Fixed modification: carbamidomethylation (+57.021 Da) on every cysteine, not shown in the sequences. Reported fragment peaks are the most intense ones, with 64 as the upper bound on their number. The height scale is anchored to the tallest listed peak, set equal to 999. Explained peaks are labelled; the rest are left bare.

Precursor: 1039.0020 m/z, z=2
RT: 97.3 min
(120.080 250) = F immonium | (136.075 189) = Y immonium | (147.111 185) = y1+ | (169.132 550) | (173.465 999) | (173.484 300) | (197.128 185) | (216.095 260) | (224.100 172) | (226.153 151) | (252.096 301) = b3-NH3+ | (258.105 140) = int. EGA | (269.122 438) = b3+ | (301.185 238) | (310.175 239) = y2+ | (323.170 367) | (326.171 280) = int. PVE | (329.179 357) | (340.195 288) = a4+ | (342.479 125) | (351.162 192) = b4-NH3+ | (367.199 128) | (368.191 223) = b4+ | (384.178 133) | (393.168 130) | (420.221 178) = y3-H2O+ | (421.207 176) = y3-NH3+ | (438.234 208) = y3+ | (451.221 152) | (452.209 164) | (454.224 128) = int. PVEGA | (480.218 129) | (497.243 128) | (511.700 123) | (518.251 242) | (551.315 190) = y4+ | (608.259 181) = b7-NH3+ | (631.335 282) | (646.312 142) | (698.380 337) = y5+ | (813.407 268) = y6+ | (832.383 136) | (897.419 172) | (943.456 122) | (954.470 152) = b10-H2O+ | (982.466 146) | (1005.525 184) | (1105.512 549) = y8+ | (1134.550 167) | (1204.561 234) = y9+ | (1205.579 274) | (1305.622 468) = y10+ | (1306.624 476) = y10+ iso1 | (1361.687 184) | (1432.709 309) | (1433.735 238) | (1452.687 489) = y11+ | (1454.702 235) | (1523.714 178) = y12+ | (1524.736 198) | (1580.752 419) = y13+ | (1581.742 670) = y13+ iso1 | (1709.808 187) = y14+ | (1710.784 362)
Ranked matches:
#1 NGPVEGAFTVYEDFLQYK (prob. 99%)
Modifications: none; Theoretical neutral mass: 2075.9840 Da; Mass error: +2.6 ppm; Share of listed intensity explained: 50%; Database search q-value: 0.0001; Observed mass: 2075.989 Da

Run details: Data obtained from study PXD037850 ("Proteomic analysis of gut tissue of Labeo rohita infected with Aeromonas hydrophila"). The biological material was derived from Labeo rohita. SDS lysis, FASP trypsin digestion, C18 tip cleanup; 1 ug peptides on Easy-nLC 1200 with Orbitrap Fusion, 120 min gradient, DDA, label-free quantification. The sample: material: intestine tissue; treatment: vehicle (PBS injection); time: 48 hours post infection. The proteins had been digested by trypsin. MS instrument: Orbitrap Fusion | fragmentation: HCD.